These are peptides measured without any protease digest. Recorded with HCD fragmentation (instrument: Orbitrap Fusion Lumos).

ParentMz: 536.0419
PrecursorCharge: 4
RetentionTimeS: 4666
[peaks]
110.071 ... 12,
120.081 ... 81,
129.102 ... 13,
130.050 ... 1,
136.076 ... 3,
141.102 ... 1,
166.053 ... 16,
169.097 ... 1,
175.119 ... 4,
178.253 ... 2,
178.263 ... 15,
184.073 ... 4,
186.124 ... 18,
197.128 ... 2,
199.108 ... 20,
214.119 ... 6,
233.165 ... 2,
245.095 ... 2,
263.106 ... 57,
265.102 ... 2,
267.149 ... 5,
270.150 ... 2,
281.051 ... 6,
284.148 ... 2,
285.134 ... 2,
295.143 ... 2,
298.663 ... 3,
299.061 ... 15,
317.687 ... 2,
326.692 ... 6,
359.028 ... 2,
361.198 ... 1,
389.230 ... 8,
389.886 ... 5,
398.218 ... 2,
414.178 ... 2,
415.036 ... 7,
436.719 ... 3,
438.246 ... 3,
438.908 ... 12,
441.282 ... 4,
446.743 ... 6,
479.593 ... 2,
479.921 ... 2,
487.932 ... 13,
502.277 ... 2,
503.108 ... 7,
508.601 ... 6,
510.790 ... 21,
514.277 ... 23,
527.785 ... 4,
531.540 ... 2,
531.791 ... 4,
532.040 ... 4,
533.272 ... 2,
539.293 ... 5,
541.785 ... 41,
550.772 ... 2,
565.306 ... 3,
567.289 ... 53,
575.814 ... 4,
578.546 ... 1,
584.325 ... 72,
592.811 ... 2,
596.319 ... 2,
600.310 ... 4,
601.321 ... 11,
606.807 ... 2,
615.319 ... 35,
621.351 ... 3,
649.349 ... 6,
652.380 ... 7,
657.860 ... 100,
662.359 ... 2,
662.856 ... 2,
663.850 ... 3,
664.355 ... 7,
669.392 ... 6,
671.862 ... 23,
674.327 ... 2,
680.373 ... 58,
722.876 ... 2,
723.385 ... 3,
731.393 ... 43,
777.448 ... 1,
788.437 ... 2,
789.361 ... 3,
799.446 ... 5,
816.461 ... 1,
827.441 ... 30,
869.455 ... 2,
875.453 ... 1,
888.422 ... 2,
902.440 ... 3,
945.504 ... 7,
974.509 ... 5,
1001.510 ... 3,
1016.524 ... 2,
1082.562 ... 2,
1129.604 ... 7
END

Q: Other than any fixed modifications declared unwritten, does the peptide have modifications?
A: Yes. To be listed: cyclisation to pyroglutamate on the N-terminus.

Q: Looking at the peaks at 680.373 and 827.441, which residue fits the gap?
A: The interval measures 147.068 and matches phenylalanine (F), residue mass 147.068.

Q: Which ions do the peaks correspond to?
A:
| m/z | ion |
|---|---|
| 175.119 | y_1 +R |
| 361.198 | y_2 +W |
| 621.351 | y_4 +FI |
| 777.448 | y_5 +R |
| 389.230 | y_5^2+ |
| 446.743 | y_6^2+ +D |
| 510.790 | y_7^2+ +K |
| 584.325 | y_8^2+ +F |
| 389.886 | y_8^3+ |
| 657.860 | y_9^2+ +F |
| 438.908 | y_9^3+ |
| 731.393 | y_10^2+ +F |
| 487.932 | y_10^3+ |
| 438.246 | b_4 |
| 567.289 | b_5 +E |
| 284.148 | b_5^2+ |
| 680.373 | b_6 +I |
| 827.441 | b_7 +F |
| 974.509 | b_8 +F |
| 875.453 | y_6-17 |
| 502.277 | y_7-17^2+ |
| 575.814 | y_8-17^2+ |
| 649.349 | y_9-17^2+ |
| 722.876 | y_10-17^2+ |
| 662.359 | b_6-18 |
| 197.128 | a_2 |
| 539.293 | a_5 |
| 652.380 | a_6 |
| 799.446 | a_7 |
| 531.540 | parent-18^4+ |
| 267.149 | internal-FF-28 |
| 295.143 | internal-FF |
| 120.081 | Imm-F |
| 531.791 | parent-18^4+ iso1 |
| 532.040 | parent-18^4+ iso2 |

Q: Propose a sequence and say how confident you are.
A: (pyro)-QIRGEIFFFKDRFIWR (near certain)

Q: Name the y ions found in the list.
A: y1, y2, y4, y5, y6, y7, y8, y9 and y10.

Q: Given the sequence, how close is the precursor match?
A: The calculated value is m/z 536.0415, and the resulting error is +0.7 ppm.

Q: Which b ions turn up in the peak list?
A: b4, b5, b6, b7 and b8.